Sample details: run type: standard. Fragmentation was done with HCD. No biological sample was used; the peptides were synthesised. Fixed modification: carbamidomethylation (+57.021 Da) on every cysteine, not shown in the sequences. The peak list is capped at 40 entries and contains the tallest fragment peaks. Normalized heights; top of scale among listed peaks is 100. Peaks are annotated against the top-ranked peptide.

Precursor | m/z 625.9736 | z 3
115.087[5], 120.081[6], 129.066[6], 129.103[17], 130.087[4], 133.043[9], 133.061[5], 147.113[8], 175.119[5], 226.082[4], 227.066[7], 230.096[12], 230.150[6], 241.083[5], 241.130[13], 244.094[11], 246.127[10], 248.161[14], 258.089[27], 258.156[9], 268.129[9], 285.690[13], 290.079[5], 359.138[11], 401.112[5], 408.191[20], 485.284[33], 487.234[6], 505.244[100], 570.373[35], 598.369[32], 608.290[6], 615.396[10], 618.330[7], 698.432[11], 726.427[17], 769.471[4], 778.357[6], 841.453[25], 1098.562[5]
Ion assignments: 129.103 y1-H2O; 130.087 y1-NH3; 133.043 imm(C(cam)); 147.113 y1; 230.096 internal PC-CO; 230.150 y2-H2O; 241.130 b2-NH3; 244.094 internal QD; 248.161 y2; 258.089 internal PC; 258.156 b2; 290.079 internal EC; 359.138 internal PCT; 408.191 y3; 485.284 b5; 487.234 y4-H2O; 505.244 y4; 570.373 a6; 598.369 b6; 618.330 y5; 698.432 a7; 726.427 b7; 778.357 y6; 841.453 b8; 1098.562 b10
Proposed peptide: TRIGGLQDQECIPCTK
Match probability: 99%
Backbone bonds with an ion: 11 of 15 | Measured neutral mass: 1874.899 Da